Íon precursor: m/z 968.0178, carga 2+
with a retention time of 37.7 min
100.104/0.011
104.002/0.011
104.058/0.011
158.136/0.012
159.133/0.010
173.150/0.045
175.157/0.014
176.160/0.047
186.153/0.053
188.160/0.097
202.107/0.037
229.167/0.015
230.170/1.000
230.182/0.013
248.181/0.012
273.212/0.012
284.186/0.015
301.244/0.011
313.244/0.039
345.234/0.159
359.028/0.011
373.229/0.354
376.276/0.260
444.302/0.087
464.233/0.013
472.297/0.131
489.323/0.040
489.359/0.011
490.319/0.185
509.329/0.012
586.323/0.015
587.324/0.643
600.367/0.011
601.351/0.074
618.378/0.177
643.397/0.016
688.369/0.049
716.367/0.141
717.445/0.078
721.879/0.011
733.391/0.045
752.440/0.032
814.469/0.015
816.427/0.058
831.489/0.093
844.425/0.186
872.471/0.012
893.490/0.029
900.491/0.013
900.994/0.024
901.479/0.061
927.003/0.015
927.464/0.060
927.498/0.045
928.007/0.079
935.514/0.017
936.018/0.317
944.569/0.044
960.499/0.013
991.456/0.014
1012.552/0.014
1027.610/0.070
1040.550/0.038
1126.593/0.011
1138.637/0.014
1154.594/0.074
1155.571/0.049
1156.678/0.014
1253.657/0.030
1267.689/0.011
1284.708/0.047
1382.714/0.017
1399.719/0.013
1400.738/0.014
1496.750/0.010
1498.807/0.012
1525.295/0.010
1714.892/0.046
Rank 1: (+229.16)-E(+14.02)VDEQM(+15.99)LNVQNK(+229.16) (fairly confident, 90%)
Modified residues: a TMT 6/10/11-plex tag on the N-terminus, methylation on E1, oxidation on M6 and a TMT 6/10/11-plex tag on K12; Chemical formula: C76[13C]8H141N19[15N]2O28S; Monoisotopic mass: 1934.0185 Da; Backbone bonds with an ion: 11 of 11; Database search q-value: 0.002; Order not fixed by the main ion series: none
Interpreted peaks: 230.170: whole tag, 345.234: a1+, 373.229: b1+, 376.276: y1+, 444.302: a2+, 472.297: b2+, 490.319: y2+, 587.324: b3+, 600.367: y3-H2O+, 601.351: y3-NH3+, 618.378: y3+, 688.369: a4+, 716.367: b4+, 717.445: y4+, 814.469: y5-NH3+, 816.427: a5+, 831.489: y5+, 844.425: b5+, 927.464: b6-CH4SO+, 936.018: p-CH4SO++, 944.569: y6+, 991.456: b6+, 1027.610: y7-CH4SO+, 1040.550: b7-CH4SO+, 1154.594: b8-CH4SO+, 1253.657: b9-CH4SO+, 1284.708: y9-CH4SO+, 1498.807: y11-CH4SO+

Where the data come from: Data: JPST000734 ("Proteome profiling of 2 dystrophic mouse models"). Source species: Mus musculus. Conditions of this sample: strain: C57BL/6 background; material: tibialis anterior muscle; health: mixed: healthy and Duchenne muscular dystrophy models; multiplexed genotypes: wild type, mdx, mdx52 (3 mice each); fraction: IEF fraction 39. The digestion used trypsin. Instrument: Q Exactive; fragmentation: HCD.